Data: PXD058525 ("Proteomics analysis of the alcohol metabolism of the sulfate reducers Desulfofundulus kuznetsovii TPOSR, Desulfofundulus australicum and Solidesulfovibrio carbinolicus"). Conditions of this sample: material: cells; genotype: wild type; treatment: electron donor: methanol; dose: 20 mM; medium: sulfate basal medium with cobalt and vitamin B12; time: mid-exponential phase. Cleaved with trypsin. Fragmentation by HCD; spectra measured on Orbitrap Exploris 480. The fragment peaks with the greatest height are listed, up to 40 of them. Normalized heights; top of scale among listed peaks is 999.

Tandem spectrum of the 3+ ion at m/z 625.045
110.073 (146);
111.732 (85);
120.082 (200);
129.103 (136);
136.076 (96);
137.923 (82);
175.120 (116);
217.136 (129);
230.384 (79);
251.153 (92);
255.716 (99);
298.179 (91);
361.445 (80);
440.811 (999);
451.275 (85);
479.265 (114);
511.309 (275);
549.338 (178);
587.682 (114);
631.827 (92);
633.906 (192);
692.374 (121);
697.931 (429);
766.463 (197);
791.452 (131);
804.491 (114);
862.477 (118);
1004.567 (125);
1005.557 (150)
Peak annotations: 175.12 (y1 +R), 440.81 (y7^2+), 633.91 (y11^2+), 697.93 (y12^2+ +Q), 766.46 (y13^2+ +H), 511.31 (y13^3+), 479.27 (b4), 791.45 (b7 +QAI), 251.15 (internal LH), 110.07 (imm(H))
Likeliest peptide: LDLHQAISDLRPLLIR
Estimated confidence: 0.90
Also possible: none close
Elemental formula: C84H145N25O23; Calculated mass: 1872.0945 Da; Intensity explained: 55%; Cleavages seen: 6 of 15; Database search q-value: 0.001; Protein: Ribonuclease P protein component (rnpA, A0A4P6HTD7); Measured neutral mass: 1872.113 Da